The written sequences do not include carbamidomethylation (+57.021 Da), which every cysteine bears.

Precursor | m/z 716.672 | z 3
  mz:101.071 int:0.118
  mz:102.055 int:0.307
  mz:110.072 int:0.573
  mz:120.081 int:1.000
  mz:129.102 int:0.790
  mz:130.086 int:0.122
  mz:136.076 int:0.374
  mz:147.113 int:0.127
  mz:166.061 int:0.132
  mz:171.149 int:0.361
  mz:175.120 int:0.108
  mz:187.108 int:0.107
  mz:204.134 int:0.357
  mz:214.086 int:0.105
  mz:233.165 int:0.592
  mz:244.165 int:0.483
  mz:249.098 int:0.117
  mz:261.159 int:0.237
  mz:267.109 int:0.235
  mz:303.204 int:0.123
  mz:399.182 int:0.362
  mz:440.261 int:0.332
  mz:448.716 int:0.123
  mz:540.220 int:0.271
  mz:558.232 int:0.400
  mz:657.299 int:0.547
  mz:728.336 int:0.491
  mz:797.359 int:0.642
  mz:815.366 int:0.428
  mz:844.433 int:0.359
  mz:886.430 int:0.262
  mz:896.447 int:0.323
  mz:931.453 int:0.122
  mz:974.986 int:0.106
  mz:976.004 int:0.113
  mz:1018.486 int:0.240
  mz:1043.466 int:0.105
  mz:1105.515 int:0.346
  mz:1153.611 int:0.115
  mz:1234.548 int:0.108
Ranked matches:
- [+27.9949]-HTFSGVASVESSSGEAFHVGK - 85%
Chemical formula: C93H138N26O33; Theoretical neutral mass: 2146.9920 Da; Matched intensity: 72%; Bonds covered: 14 of 20; From protein: Alpha-2-HS-glycoprotein (AHSG, P12763); Precursor neutral mass: 2146.994 Da; Order not shown by the fragments: F3-G5, V9-E10, G14-F17
Peak assignments:
  mz:101.071 int:0.118 ?
  mz:102.055 int:0.307 imm(E)
  mz:110.072 int:0.573 imm(H)
  mz:120.081 int:1.000 imm(F)
  mz:129.102 int:0.790 y1-H2O
  mz:130.086 int:0.122 y1-NH3
  mz:136.076 int:0.374 ?
  mz:147.113 int:0.127 y1
  mz:166.061 int:0.132 b1
  mz:171.149 int:0.361 ?
  mz:175.120 int:0.108 ?
  mz:187.108 int:0.107 y2-NH3
  mz:204.134 int:0.357 y2
  mz:214.086 int:0.105 ?
  mz:233.165 int:0.592 ?
  mz:244.165 int:0.483 ?
  mz:249.098 int:0.117 b2-H2O
  mz:261.159 int:0.237 ?
  mz:267.109 int:0.235 b2
  mz:303.204 int:0.123 y3
  mz:399.182 int:0.362 b8-H2O^2
  mz:440.261 int:0.332 y4
  mz:448.716 int:0.123 b9-H2O^2
  mz:540.220 int:0.271 b5-H2O
  mz:558.232 int:0.400 b5
  mz:657.299 int:0.547 b6
  mz:728.336 int:0.491 b7
  mz:797.359 int:0.642 b8-H2O
  mz:815.366 int:0.428 b8
  mz:844.433 int:0.359 y8
  mz:886.430 int:0.262 ?
  mz:896.447 int:0.323 ?
  mz:931.453 int:0.122 y9
  mz:974.986 int:0.106 ?
  mz:976.004 int:0.113 ?
  mz:1018.486 int:0.240 y10
  mz:1043.466 int:0.105 b10
  mz:1105.515 int:0.346 y11
  mz:1153.611 int:0.115 ?
  mz:1234.548 int:0.108 ?

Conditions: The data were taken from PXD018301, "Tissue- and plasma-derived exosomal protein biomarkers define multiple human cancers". The study's record names Homo sapiens and Mus musculus. Recorded for this sample: material: exosomes from cell culture supernatant; extract: sequential ultracentrifugation, tryptic digest. The digest was prepared with trypsin. How were the ions fragmented? By HCD.